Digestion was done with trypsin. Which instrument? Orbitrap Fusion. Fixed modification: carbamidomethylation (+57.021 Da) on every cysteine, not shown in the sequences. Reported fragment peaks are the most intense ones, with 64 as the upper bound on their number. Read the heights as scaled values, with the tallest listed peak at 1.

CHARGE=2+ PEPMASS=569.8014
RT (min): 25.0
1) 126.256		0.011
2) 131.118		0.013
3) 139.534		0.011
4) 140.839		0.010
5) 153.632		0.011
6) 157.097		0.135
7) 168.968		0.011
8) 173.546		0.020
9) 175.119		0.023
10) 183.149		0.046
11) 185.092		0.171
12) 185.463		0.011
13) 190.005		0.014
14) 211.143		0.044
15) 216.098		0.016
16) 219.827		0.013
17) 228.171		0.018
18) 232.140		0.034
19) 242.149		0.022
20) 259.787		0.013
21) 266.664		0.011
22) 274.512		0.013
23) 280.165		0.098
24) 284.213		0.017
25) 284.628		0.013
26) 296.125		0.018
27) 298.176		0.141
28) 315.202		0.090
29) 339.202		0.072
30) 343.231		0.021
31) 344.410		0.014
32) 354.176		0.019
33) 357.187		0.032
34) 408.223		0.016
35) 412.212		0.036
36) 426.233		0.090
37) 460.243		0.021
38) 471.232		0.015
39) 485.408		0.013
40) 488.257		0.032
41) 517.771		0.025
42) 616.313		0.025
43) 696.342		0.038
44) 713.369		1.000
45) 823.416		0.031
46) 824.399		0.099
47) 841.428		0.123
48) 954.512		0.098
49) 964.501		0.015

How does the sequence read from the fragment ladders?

The precursor at m/z 569.8014 with charge 2+ has a neutral mass of 1137.588 Da.

Here is the y series, read from the C-terminus and starting from water plus a proton (19.018):
y1 175.119: +156.101 = R
y2 232.140: +57.021 = G
y4 488.257: +256.117 = a gap consistent with Q + Q
y5 616.313: +128.056 = Q
y6 713.369: +97.056 = P
y7 841.428: +128.059 = Q
y8 954.512: +113.084 = L/I
From the last y ion up to MH+: 184.08 = a gap, perhaps P + S

b series, read from the N-terminus, beginning at a proton (1.007):
b2 185.092: +184.085 = a gap, perhaps P + S
b3 298.176: +113.084 = L/I
b4 426.233: +128.057 = Q

What the steps support is [184.085 Da]LQPQ[256.117 Da]GR; they leave the rest open. Mass does not tell L from I, so L stands for either.

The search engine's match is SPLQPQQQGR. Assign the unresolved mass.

SP accounts for the 184.085 gap (calc. 184.085).
QQ accounts for the 256.117 gap (calc. 256.117).
Whole peptide: calculated 1137.589 Da, measured 1137.588.

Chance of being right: 0.99
What each peak is: 175.12 [y1], 232.14 [y2], 488.26 [y4], 616.31 [y5], 713.37 [y6], 357.19 [y6²⁺], 841.43 [y7], 954.51 [y8], 185.09 [b2], 298.18 [b3], 426.23 [b4], 471.23 [y4-NH3], 696.34 [y6-NH3], 824.40 [y7-NH3], 517.77 [y9-NH3²⁺], 280.17 [b3-H2O], 408.22 [b4-H2O], 157.10 [a2], 183.15 [internal PL-CO], 211.14 [internal PL], 242.15 [internal LQ], 339.20 [internal PLQ], 354.18 [internal QPQ]